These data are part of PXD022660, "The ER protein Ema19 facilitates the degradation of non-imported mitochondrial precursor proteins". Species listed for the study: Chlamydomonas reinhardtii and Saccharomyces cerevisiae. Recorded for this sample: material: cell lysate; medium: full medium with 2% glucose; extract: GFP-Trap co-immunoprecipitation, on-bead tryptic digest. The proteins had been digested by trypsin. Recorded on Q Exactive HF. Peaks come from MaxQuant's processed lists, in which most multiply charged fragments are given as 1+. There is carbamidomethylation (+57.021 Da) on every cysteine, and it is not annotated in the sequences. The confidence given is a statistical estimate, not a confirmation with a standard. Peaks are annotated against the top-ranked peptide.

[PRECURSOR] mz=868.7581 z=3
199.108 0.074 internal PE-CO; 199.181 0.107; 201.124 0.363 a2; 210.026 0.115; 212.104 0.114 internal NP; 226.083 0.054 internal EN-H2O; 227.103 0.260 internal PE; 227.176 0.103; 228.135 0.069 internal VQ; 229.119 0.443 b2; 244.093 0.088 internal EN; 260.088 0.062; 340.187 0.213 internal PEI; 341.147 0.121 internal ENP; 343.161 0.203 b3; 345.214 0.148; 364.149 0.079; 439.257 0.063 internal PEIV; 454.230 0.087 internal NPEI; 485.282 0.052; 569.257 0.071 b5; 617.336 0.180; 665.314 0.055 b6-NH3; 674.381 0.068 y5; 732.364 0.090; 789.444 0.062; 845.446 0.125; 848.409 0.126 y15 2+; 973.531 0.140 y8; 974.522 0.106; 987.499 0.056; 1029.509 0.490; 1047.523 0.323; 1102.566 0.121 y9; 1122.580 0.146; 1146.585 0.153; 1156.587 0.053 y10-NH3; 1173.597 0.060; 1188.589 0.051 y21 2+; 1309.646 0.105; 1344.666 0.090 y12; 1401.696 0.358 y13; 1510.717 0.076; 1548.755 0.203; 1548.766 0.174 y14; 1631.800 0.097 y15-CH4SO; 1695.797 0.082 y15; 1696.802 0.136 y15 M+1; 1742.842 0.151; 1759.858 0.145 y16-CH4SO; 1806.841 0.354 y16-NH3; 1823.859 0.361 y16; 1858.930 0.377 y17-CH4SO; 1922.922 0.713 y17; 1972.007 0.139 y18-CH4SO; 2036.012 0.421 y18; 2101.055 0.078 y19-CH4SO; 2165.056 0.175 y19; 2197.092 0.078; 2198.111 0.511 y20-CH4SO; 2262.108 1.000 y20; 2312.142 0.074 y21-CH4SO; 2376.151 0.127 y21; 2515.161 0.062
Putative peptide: VENPEIVQM[+15.9949]FGGNAEGLERELEK
How sure: 99%
Competing matches: none close
Modifications: oxidation on M9 | Precursor error: -0.5 ppm | Intensity explained: 73% | Backbone bonds with an ion: 13 of 22 | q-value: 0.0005 | Species: Saccharomyces cerevisiae | Neutral mass: 2603.252 Da | Order not shown by the fragments: V1-E2, G12-A14, G16-E18, R19-K23